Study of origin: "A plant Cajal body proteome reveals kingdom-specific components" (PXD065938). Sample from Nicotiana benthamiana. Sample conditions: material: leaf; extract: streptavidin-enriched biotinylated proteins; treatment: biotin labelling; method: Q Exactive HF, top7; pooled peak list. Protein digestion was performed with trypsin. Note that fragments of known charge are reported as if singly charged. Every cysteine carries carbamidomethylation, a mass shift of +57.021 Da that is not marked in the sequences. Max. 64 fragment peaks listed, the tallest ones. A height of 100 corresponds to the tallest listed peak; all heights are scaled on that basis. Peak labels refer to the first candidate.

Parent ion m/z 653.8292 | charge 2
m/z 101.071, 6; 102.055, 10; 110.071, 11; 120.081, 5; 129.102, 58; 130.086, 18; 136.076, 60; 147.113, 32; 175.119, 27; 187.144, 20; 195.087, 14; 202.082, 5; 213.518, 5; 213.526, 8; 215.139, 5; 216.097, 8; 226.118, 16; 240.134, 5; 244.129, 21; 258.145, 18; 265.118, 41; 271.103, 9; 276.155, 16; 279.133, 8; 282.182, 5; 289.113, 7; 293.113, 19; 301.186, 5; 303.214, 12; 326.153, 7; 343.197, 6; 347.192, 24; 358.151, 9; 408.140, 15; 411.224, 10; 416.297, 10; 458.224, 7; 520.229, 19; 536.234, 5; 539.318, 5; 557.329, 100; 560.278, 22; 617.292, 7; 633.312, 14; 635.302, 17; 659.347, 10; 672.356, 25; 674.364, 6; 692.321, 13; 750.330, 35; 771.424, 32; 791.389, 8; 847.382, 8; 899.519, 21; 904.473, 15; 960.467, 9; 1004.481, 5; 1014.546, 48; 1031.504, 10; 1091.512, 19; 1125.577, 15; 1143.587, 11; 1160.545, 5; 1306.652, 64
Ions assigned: 147.113: y1 +K; 276.155: y2 +E; 347.192: y3 +A; 557.329: y5 +PL; 672.356: y6 +D; 771.424: y7 +V; 899.519: y8 +K; 1014.546: y9 +D; 1143.587: y10 +E; 293.113: b2 +YE; 408.140: b3 +D; 536.234: b4 +K; 635.302: b5 +V; 750.330: b6 +D; 847.382: b7 +P; 960.467: b8 +L; 1031.504: b9 +A; 1160.545: b10 +E; 129.102: y1-H2O; 130.086: y1-NH3; 258.145: y2-H2O; 539.318: y5-H2O; 1125.577: y10-H2O; 617.292: b5-H2O; 265.118: a2; 1306.652: prec; 244.129: int DK; 282.182: int PLA; 343.197: int DKV; 411.224: int PLAE; 458.224: int DKVD; 102.055: imm(E); 136.076: imm(Y)
Candidate peptides:
1. YEDKVDPLAEK, probability 0.99
Formula: C58H91N13O21 | Bond coverage: 10 of 10 | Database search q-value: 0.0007 | Order not shown by the fragments: none